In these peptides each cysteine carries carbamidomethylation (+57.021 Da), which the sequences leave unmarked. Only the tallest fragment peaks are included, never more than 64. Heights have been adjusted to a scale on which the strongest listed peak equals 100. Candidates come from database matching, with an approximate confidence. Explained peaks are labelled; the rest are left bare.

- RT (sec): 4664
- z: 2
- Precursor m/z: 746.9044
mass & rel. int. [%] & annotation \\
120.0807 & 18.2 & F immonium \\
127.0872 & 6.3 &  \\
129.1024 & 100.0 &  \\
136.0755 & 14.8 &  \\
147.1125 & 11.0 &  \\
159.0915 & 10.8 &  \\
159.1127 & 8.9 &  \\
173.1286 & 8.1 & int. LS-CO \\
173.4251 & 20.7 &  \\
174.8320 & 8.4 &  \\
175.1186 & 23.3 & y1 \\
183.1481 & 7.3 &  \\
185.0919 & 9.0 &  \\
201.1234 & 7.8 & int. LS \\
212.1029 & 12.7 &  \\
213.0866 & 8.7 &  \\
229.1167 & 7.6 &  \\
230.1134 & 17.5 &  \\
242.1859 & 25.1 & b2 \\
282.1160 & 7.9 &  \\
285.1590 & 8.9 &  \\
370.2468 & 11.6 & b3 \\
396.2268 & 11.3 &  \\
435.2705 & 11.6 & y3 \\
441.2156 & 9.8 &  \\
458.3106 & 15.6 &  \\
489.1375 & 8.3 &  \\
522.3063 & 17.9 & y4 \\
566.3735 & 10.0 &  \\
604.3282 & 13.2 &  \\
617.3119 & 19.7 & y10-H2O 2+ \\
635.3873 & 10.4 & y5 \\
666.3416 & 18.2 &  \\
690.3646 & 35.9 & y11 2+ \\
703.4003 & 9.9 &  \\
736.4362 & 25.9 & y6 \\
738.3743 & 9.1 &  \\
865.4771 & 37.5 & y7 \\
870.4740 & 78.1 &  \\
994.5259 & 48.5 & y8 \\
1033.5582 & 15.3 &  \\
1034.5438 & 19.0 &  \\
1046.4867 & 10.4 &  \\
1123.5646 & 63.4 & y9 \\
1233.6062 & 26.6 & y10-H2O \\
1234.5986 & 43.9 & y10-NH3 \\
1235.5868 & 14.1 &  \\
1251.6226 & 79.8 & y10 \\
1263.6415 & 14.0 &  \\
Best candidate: LKQEEETLSFIR
Certainty: 99%
Close rivals: none
PTMs: none; Backbone bonds with an ion: 10 of 11; Protein: Exocyst complex component 7 (EXOC7, Q9UPT5); Residues: 18-29

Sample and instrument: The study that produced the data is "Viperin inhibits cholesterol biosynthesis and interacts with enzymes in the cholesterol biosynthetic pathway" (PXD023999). Species sampled: Homo sapiens. The study asks how the antiviral protein viperin affects cholesterol biosynthesis and which proteins it binds. FLAG-tagged viperin or empty vector was expressed in HEK293T cells, and anti-FLAG immunoprecipitates were analysed by label-free proteomics in triplicate to define the viperin interactome. Sample conditions: strain: HEK293T; material: cells; genotype: 3x-FLAG-viperin overexpression; treatment: anti-FLAG pull-down; extract: anti-FLAG immunoprecipitation. Digestion of the proteins employed trypsin. Fragment spectra were generated by HCD and measured on Orbitrap Fusion.